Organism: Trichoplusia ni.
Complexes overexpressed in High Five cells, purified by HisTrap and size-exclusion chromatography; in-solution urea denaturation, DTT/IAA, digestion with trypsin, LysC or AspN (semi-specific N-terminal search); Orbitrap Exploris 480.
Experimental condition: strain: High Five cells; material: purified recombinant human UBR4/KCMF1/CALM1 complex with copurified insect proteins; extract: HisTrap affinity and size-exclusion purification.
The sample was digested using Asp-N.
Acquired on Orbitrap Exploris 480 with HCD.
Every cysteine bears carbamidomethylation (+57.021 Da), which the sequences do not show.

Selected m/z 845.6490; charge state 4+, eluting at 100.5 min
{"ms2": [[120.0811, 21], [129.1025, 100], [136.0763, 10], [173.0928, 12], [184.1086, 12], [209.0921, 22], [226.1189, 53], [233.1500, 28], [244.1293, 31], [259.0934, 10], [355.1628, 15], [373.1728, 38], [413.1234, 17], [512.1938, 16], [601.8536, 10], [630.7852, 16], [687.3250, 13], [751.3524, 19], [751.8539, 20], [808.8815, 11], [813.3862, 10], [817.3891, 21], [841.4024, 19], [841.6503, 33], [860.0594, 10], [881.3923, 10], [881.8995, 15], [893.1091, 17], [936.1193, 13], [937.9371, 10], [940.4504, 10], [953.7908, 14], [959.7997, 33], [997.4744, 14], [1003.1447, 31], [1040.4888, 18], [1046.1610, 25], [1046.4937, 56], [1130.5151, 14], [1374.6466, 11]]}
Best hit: DKEMAEERAEALQMELEQCREKLEEATL [strong, 90%]
Modified residues: only the fixed ones; Calculated mass: 3378.5742 Da; Bond coverage: 8 of 27; From protein: Dynactin subunit 1 (LOC113492373, A0A7E5VBP3); Position in protein: 305-332; Organism: Trichoplusia ni; Residues the ladder does not order: D1-K2, M4-A11, M14-E15, E17-A26, T27-L28
Fragment annotation: 233.15 y2 | 1003.14 y25^3+ | 1046.16 y26^3+ | 244.13 b2 | 373.17 b3 | 630.79 b11^2+ | 687.33 b12^2+ | 751.35 b13^2+ | 881.39 b15^2+ | 937.94 b16^2+ | 226.12 b2-H2O | 355.16 b3-H2O | 841.40 precursor-NH3^4+ | 751.85 b13^2+ 13C | 841.65 precursor-NH3^4+ 13C | 881.90 b15^2+ 13C | 1046.49 y26^3+ 13C